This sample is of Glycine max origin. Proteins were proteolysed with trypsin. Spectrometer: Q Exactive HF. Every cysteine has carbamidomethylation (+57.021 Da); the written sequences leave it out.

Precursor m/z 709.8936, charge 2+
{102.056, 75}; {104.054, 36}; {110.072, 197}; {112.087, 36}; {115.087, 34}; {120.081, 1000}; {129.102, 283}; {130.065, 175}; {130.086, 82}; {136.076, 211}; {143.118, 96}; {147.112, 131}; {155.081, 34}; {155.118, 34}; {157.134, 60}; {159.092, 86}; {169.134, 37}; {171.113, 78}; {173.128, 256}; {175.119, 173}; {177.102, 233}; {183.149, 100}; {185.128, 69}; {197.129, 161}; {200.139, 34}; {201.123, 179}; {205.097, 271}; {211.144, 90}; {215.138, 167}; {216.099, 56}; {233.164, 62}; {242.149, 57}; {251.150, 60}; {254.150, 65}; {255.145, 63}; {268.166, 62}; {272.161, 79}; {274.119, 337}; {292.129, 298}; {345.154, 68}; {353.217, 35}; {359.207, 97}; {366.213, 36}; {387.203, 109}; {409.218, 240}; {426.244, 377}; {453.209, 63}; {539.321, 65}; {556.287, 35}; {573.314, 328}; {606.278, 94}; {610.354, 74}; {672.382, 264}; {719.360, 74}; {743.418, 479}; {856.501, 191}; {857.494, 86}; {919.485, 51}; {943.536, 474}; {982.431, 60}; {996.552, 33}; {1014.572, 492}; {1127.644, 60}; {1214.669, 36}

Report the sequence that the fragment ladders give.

The 2+ precursor at m/z 709.8936 corresponds to a neutral mass of 1417.773 Da.

Here is the y series, read from the C-terminus and starting from water plus a proton (19.018):
y1 175.119: +156.101 = R
y? 426.244: +251.125 = a stretch of undetermined residues
y? 573.314: +147.070 = F
y? 672.382: +99.068 = V
y? 743.418: +71.036 = A
y? 856.501: +113.083 = L/I
y? 943.536: +87.035 = S
y? 1014.572: +71.036 = A
y? 1127.644: +113.072 = L/I
The last y ion falls 291.14 short of MH+, which corresponds to a gap, perhaps Q + Y

The b series goes from the N-terminus, and its starting value is a proton (1.007):
b2 205.097: +204.090 = a gap, perhaps F + G
b3 292.129: +87.032 = S

Together the steps give (204.090 Da)SLASLAVF(251.125 Da)R, with each open stretch written as its mass. L is written for L/I.

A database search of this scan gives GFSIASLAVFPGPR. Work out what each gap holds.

The gap of 204.090 is GF, calculated 204.090.
The gap of 251.125 is PGP, calculated 251.127.
Whole peptide: calculated 1417.772 Da, measured 1417.773.

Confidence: almost certain
Annotation: [(112.087, "R-NH3 immonium"), (120.081, "F immonium"), (143.118, "int(AV-CO)"), (155.081, "int(PG)"), (157.134, "int(IA-CO)"), (171.113, "int(AV)"), (173.128, "int(SI-CO)"), (175.119, "y1"), (177.102, "a2"), (185.128, "int(IA)"), (201.123, "int(SI)"), (205.097, "b2"), (254.150, "int(SIA-H2O)"), (255.145, "y2-NH3"), (272.161, "int(SIA)"), (274.119, "b3-H2O"), (292.129, "b3"), (387.203, "b4-H2O"), (409.218, "y4-NH3"), (426.244, "y4"), (556.287, "y5-NH3"), (573.314, "y5"), (672.382, "y6"), (743.418, "y7"), (856.501, "y8"), (943.536, "y9"), (996.552, "y10-H2O"), (1014.572, "y10"), (1127.644, "y11")]
Apparently also in the isolation window: HLSDPFGNNLLTVISGSAER (3+, m/z 709.70): b2 251.150, b4 453.209, y6 606.278, y9 919.485, b9 982.431